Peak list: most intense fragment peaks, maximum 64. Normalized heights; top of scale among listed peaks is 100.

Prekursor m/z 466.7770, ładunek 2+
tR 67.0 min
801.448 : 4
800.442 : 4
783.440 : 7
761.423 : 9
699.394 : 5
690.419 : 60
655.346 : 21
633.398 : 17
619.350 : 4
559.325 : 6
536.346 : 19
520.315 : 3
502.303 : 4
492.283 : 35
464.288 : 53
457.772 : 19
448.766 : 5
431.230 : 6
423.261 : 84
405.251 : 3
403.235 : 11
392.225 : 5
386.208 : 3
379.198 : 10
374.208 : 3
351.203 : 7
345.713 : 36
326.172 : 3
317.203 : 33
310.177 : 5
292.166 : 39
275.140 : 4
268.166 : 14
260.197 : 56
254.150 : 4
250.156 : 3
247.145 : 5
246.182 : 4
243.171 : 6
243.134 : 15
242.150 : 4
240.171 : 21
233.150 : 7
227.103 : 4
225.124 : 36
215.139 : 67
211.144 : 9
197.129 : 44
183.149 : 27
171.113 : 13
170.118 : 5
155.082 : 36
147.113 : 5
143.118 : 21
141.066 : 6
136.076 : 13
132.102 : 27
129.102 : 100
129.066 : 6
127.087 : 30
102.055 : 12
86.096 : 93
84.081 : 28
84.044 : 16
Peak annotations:
  132.102 y_1
  260.197 y_2
  423.261 y_3
  536.346 y_4
  633.398 y_5
  317.203 y_5++
  690.419 y_6
  345.713 y_6++
  243.134 b_2
  801.448 b_7
  243.171 y_2-NH3
  405.251 y_3-H2O
  225.124 b_2-H2O
  379.198 b_4-H2O
  492.283 b_5-H2O
  655.346 b_6-H2O
  783.440 b_7-H2O
  392.225 b_7-H2O++
  102.055 a_1
  215.139 a_2
  457.772 parent-H2O++
  127.087 int GP-CO
  143.118 int LG-CO
  155.082 int GP
  171.113 int LG
  183.149 int PI-CO
  211.144 int PI
  268.166 int LGP
  292.166 int YK
  374.208 int PIY
  431.230 int GPIY
  502.303 int PIYK
  84.044 imm(E-H2O)
  84.081 imm(K-NH3)
  86.096 imm(L/I)
  136.076 imm(Y)
Call: ELGPIYKL (99%)
Modified residues: none | Bonds covered: 6 of 7 | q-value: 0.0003 | Protein: GTP-binding protein Di-Ras1 (DIRAS1, O95057) | Protein positions: 96-103 | Measured neutral mass: 931.539 Da

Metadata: Origin (species): Homo sapiens. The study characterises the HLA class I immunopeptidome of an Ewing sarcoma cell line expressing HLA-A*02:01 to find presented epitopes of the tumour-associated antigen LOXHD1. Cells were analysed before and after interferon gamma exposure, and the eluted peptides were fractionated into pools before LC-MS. The experiment did not involve protease digestion of the sample. Recorded with HCD fragmentation (instrument: Orbitrap Fusion).